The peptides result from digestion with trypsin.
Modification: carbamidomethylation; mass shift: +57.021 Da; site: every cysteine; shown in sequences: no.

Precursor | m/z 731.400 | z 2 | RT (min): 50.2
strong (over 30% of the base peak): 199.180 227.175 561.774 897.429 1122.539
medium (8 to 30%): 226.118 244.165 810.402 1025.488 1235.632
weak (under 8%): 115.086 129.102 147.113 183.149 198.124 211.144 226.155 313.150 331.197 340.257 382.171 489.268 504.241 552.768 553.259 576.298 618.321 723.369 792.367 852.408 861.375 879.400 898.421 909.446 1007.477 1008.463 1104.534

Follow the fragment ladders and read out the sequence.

Converting the precursor at m/z 731.400 (2+) to neutral mass gives 1460.785 Da.

With water plus a proton (19.018) as the starting point, the y ladder from the C-terminus reads:
y1 147.113: +128.095 = K
y2 244.165: +97.052 = P
y3 331.197: +87.032 = S
y5 489.268: +158.071 = a mass that would fit A + S, or G + T
y6 576.298: +87.030 = S
y7 723.369: +147.071 = F
y8 810.402: +87.033 = S
y9 897.429: +87.027 = S
y10 1025.488: +128.059 = Q
y11 1122.539: +97.051 = P
y12 1235.632: +113.093 = L/I
The gap from the last y ion to the whole peptide (MH+) is 226.16, which corresponds to tentatively L/I + L/I

From a start of one proton (1.007), the b ions read from the N-terminal end:
b2 227.175: +226.168 = tentatively L/I + L/I
b3 340.257: +113.082 = L/I

Together the steps give {226.168}LPQSSFS{158.071}SPK, with each open stretch written as its mass. Mass does not tell L from I, so L stands for either.

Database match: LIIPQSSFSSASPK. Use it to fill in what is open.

226.168 Da is LI, whose residues add up to 226.168.
158.071 Da is SA, whose residues add up to 158.069.
The peptide's calculated mass is 1460.787 Da.

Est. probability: 99%
Matched peaks: {"y1": 147.113, "y2": 244.165, "y3": 331.197, "y5": 489.268, "y6": 576.298, "y7": 723.369, "y8": 810.402, "y9": 897.429, "y10": 1025.488, "y11": 1122.539, "y11^2": 561.774, "y12": 1235.632, "y12^2": 618.321, "b2": 227.175, "b3": 340.257, "y1-H2O": 129.102, "y2-H2O": 226.155, "y10-H2O": 1007.477, "y10-NH3": 1008.463, "y10-H2O^2": 504.241, "y11-H2O": 1104.534, "y11-H2O^2": 552.768, "y11-NH3^2": 553.259, "a2": 199.180, "internal IP-CO": 183.149, "internal PQ-CO": 198.124, "internal IP": 211.144, "internal PQ": 226.118, "internal PQS": 313.150}